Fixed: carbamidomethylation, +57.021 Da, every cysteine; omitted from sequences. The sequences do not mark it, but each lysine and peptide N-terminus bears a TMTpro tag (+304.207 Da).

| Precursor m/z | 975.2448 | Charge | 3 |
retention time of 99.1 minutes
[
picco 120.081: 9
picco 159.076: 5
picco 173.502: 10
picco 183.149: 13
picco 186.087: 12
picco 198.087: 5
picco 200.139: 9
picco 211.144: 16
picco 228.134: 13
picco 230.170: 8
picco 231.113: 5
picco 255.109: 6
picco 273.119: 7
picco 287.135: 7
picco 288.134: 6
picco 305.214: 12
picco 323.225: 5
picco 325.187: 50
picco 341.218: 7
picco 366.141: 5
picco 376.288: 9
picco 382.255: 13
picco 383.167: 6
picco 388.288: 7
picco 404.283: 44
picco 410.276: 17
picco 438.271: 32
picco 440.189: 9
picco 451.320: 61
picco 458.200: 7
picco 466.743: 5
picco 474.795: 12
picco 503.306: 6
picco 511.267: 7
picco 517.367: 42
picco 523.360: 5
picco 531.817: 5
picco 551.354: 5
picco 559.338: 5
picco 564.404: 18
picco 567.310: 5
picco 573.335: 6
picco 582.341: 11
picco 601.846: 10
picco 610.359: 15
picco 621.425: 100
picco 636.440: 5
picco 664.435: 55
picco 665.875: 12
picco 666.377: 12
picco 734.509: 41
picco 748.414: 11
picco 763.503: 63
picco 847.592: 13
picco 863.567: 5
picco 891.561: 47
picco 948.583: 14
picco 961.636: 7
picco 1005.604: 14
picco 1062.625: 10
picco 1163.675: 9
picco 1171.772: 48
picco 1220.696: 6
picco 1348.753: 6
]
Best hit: VIFVQGGGTGQFSAVPLNLIGLK, probability 0.99
Theoretical neutral mass: 2922.7192 Da | Cleavages seen: 18 of 22 | Observed mass: 2922.713 Da | Order not fixed by the main ion series: F12-V15, P16-L17
Fragment assignments:
imm(F): 120.081
int GT: 159.076
int PL-CO: 183.149
int QG: 186.087
int VQ-CO: 200.139
int PL: 211.144
int VQ: 228.134
int GGGT: 273.119
int TGQ: 287.135
tag ion: 305.214
int PLN: 325.187
int LNL: 341.218
a1: 376.288
b1: 404.283
int PLNL: 438.271
y1: 451.320
b2: 517.367
int PLNLI: 551.354
y2: 564.404
y3: 621.425
a3: 636.440
b3: 664.435
y4: 734.509
b4: 763.503
y5: 847.592
a5: 863.567
b5: 891.561
b6: 948.583
y6: 961.636
b7: 1005.604
b8: 1062.625
b9: 1163.675
y8: 1171.772
b10: 1220.696
b11: 1348.753

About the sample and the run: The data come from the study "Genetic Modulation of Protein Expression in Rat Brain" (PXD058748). Source species: Rattus norvegicus. Sample details: material: whole brain. The peptides result from digestion with trypsin. Fragment spectra were generated by HCD and measured on Orbitrap Fusion.